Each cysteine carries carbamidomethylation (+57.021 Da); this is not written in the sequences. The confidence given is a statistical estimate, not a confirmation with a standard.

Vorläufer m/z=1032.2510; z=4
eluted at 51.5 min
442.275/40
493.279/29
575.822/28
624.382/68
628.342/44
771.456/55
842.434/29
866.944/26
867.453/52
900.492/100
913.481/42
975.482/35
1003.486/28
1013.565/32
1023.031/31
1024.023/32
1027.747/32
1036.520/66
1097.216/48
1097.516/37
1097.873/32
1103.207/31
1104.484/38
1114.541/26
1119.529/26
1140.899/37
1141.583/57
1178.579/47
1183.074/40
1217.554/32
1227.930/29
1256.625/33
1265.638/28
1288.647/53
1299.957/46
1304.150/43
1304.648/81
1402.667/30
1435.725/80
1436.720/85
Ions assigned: y6 624.382; y7 771.456; y8 900.492; y9 1013.565; y10++ 575.822; y18++ 1114.541; y19++ 1183.074; y25+++ 1036.520; y29+++ 1178.579; y31+++ 1256.625; b10 1119.529; b18-H2O++ 1097.516; p-NH3++++ 1027.747
Hits: {"VEESFNLQATHDLLYHWQDLEQYDHLEFPGVVPR as its M+1 isotope": 0.90}
Elemental formula: C189H270N48O57
Share of listed intensity explained: 34%
Backbone bonds with an ion: 11 of 33
From protein: Dol-P-Man:Man(7)GlcNAc(2)-PP-Dol alpha-1,6-mannosyltransferase (ALG12, Q9BV10)
Protein's organism: Homo sapiens
Order not shown by the fragments: V1-E3, S4-F5, N6-A9, H11-Y15, W17-D24, P29-R34

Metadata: The sample was sourced from Homo sapiens. Dissociation method: HCD.